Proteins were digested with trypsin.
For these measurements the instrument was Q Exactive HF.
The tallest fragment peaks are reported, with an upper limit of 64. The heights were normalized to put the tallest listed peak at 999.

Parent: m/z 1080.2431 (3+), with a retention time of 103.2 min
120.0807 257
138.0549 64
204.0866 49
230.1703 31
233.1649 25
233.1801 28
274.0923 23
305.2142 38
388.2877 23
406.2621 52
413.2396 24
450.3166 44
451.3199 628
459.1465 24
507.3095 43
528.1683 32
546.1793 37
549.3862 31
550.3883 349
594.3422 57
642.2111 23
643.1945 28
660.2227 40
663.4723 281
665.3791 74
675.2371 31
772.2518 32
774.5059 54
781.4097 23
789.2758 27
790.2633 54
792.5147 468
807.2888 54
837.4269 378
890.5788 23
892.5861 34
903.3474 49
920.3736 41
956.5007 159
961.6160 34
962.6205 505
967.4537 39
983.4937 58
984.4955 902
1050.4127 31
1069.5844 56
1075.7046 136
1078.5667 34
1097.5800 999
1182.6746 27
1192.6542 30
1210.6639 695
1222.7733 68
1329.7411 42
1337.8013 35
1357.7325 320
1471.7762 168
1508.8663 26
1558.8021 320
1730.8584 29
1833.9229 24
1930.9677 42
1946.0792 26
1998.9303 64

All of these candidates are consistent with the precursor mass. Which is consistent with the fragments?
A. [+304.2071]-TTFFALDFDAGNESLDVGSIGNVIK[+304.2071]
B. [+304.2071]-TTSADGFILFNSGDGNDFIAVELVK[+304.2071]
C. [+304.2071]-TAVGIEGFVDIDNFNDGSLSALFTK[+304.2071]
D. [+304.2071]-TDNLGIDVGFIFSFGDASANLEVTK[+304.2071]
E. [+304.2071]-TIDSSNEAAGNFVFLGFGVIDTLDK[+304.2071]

B
A count of matched b and y ions gives 4 for A, 21 for B, 2 for C, 2 for D and 2 for E.

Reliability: 0.99
Identified fragments: 120.08 = imm. F, 305.21 = intact tag, 406.26 = b1, 413.24 = int IAVE, 451.32 = y1, 507.31 = b2, 550.39 = y2, 594.34 = b3, 663.47 = y3, 665.38 = b4, 774.51 = y4-H2O, 792.51 = y4, 837.43 = b6, 956.50 = a7, 962.62 = y6, 984.50 = b7, 1069.58 = a8, 1075.70 = y7, 1097.58 = b8, 1182.67 = a9, 1192.65 = b9-H2O, 1210.66 = b9, 1222.77 = y8, 1329.74 = a10, 1337.80 = y9, 1357.73 = b10, 1471.78 = b11, 1508.87 = y11, 1558.80 = b12, 1730.86 = b14, 1998.93 = b17-H2O